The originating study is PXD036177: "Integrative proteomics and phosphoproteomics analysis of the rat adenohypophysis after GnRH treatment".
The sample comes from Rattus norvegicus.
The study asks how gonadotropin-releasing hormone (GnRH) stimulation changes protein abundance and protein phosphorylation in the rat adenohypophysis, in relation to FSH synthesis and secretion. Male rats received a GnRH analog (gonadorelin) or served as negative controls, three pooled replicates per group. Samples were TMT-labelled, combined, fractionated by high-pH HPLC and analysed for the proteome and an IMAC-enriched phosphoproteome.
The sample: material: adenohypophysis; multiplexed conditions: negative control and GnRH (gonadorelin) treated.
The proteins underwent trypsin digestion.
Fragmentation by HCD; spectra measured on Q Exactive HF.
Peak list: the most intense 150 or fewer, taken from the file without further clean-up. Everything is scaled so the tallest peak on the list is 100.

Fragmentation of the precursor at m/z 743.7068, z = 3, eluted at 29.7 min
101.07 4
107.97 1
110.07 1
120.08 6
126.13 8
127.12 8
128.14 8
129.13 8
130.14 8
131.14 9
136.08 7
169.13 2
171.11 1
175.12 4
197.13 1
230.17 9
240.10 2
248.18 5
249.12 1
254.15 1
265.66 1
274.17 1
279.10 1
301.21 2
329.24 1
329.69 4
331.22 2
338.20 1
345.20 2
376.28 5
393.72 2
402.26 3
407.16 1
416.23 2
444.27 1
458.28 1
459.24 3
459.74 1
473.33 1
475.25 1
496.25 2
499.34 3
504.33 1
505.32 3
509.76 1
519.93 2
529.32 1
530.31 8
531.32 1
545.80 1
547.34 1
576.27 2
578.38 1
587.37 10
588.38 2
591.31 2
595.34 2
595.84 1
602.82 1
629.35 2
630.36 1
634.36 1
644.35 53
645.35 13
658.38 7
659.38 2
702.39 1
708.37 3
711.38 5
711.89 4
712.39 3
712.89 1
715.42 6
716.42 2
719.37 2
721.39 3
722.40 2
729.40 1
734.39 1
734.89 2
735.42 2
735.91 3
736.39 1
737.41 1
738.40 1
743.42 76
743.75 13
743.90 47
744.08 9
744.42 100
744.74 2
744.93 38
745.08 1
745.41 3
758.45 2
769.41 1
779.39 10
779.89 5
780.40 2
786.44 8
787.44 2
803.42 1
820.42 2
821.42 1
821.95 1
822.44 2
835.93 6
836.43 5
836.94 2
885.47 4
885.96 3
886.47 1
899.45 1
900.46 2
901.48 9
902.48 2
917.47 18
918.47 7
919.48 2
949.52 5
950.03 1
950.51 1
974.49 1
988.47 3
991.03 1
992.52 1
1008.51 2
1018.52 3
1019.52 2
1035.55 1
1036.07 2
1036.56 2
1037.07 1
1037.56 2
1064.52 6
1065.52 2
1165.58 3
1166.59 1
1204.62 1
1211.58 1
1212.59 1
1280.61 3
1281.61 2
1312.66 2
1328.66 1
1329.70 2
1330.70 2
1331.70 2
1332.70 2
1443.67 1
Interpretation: (+229.16)-ATQQQYDFTPTQTSVER
Match probability: 99%
PTMs: a TMT 6/10/11-plex tag on the N-terminus; Explained intensity: 24%; Bonds covered: 13 of 16; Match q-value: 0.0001; Stretches of unproven order: T13-E16
Peak assignments:
- y1+, 175.12
- y5+, 591.31
- y6+, 719.37
- y7+, 820.42
- y8+, 917.47
- y8++, 459.24
- y9+, 1018.52
- y9++, 509.76
- y10+, 1165.58
- y11+, 1280.61
- y12+, 1443.67
- b1+, 301.21
- b2+, 402.26
- b3+, 530.31
- b4+, 658.38
- b5+, 786.44
- b7+, 1064.52
- b8+, 1211.58
- y8-H2O+, 899.45
- b5-NH3+, 769.41
- QYD internal, 407.16
- Imm-Q, 101.07
- Imm-F, 120.08
- Imm-Y, 136.08
- cleaved tag, 230.17
- tag reporter, 126.13
- tag reporter, 127.12
- tag reporter, 128.14
- tag reporter, 129.13
- tag reporter, 130.14
- tag reporter, 131.14
- y8++ M+1, 459.74
- b3+ M+1, 531.32
- b4+ M+1, 659.38
- b5+ M+1, 787.44
- y7+ M+1, 821.42
- y8-H2O+ M+1, 900.46
- y8+ M+1, 918.47
- y8+ M+2, 919.48
- y9+ M+1, 1019.52
- b7+ M+1, 1065.52
- y10+ M+1, 1166.59
- b8+ M+1, 1212.59
- y11+ M+1, 1281.61